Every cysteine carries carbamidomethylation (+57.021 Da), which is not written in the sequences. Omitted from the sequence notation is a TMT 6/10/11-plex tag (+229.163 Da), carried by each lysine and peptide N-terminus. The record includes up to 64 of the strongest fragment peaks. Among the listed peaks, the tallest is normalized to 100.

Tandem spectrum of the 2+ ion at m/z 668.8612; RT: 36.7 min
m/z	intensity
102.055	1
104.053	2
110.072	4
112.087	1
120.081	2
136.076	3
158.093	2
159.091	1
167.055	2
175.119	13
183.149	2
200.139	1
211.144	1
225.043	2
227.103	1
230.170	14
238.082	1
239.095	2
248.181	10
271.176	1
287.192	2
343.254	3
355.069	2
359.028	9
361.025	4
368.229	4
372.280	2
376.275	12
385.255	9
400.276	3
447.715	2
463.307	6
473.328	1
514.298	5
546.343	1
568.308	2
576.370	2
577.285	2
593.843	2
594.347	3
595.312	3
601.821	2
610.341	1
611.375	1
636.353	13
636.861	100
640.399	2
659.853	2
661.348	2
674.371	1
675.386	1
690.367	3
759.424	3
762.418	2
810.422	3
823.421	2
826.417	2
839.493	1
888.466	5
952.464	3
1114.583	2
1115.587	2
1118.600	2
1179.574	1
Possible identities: {"GLM(ox)FEEPLR": 0.99}
Elemental formula: C57[13C]4H98N13[15N]O17S
Error: +1.4 ppm
Backbone bonds with an ion: 5 of 8
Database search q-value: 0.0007
Source protein: Phenylacetate--CoA ligase (DQK91_10110, A0A6P1ZHX6)
Residues: 146-154
Organism: Oceanidesulfovibrio marinus
Peptide ends: one end was not made by the enzyme
Stretches of unproven order: M3-E5, P7-L8
Peak annotations:
  102.055 immonium E
  104.053 immonium M
  112.087 immonium R-17
  120.081 immonium F
  158.093 y1-17
  175.119 y1
  230.170 intact tag
  271.176 y2-17
  287.192 b1
  368.229 y3-17
  372.280 a2
  385.255 y3
  400.276 b2
  514.298 y4
  636.861 parent-64^2
  659.853 parent-18^2
  759.424 b5-64
  823.421 b5
  888.466 b6-64
  952.464 b6

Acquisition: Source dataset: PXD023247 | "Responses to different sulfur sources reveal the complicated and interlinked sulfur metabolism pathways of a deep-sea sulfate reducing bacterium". The sample originates from Oceanidesulfovibrio marinus. Conditions of this sample: run type: fraction series; strain: CS1; material: cells. enzyme=trypsin. Spectra were recorded on Q Exactive Plus using HCD fragmentation.